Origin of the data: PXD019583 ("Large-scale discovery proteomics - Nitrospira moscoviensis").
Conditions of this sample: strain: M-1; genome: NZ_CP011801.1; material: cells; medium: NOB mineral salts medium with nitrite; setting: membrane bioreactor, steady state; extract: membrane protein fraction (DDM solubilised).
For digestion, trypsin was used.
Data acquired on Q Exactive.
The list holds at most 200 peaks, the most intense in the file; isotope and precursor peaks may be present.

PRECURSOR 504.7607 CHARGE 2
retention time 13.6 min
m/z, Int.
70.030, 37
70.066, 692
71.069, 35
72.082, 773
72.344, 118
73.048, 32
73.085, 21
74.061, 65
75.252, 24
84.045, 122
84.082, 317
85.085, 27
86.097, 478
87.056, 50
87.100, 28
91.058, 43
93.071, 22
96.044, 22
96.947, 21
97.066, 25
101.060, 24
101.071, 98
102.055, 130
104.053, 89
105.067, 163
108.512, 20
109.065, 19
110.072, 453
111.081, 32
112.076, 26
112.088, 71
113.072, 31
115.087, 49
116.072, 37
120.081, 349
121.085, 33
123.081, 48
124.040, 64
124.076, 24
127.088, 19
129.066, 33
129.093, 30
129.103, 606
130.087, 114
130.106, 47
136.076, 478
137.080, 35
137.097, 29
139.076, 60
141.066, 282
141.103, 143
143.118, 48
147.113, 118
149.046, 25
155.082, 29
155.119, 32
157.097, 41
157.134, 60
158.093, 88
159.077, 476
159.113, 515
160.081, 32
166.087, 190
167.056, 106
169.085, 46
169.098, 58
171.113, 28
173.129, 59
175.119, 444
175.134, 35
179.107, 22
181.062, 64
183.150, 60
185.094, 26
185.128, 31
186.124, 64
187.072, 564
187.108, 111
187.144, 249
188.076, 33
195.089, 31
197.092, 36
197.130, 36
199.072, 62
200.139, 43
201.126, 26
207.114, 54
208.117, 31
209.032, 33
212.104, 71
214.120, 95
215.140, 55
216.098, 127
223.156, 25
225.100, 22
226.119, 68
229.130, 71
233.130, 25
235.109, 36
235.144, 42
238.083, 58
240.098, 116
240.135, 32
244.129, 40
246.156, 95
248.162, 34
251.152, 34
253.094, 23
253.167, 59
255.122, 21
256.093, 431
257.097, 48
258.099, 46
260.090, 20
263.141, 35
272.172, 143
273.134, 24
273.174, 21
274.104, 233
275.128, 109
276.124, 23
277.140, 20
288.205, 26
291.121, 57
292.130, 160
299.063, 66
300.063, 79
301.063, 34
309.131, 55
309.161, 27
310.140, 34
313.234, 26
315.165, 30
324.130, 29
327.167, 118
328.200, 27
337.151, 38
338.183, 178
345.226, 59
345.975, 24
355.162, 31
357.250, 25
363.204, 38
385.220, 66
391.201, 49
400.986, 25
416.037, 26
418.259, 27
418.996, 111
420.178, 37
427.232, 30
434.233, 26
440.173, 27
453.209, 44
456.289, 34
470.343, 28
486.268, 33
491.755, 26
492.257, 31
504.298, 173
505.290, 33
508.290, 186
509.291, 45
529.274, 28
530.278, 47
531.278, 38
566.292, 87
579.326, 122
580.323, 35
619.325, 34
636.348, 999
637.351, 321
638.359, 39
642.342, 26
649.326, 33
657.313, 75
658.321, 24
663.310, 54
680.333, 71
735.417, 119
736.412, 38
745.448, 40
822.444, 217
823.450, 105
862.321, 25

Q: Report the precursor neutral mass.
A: 1007.507 Da, the result of (m/z minus 1.00728) times 2.

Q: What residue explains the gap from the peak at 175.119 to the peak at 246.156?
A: The spacing of 71.037 matches alanine (A), whose residue mass is 71.037.

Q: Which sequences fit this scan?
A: GESVGAYVAR
Confidence in the match: 0.99

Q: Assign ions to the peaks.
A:
| m/z | ion |
|---|---|
| 175.119 | y1 |
| 246.156 | y2 |
| 345.226 | y3 |
| 508.290 | y4 |
| 579.326 | y5 |
| 636.348 | y6 |
| 735.417 | y7 |
| 822.444 | y8 |
| 187.072 | b2 |
| 274.104 | b3 |
| 158.093 | y1-NH3 |
| 229.130 | y2-NH3 |
| 328.200 | y3-NH3 |
| 619.325 | y6-NH3 |
| 256.093 | b3-H2O |
| 355.162 | b4-H2O |
| 159.077 | a2 |
| 226.119 | internal SVG-H2O |
| 244.129 | internal SVG |
| 292.130 | internal GAY |
| 315.165 | internal SVGA |
| 391.201 | internal VGAY |
| 72.082 | imm. V |
| 84.045 | imm. E-H2O |
| 102.055 | imm. E |
| 112.088 | imm. R-NH3 |
| 136.076 | imm. Y |
| 73.085 | imm. V 13C |
| 137.080 | imm. Y 13C |
| 160.081 | a2 13C |
| 188.076 | b2 13C |
| 257.097 | b3-H2O 13C |
| 509.291 | y4 13C |
| 637.351 | y6 13C |
| 638.359 | y6 13C2 |
| 823.450 | y8 13C |

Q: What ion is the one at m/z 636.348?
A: The peak at m/z 636.348 is y6: the last 6 residues (GAYVAR), charge 1+.

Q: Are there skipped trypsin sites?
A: Missed cleavages: none.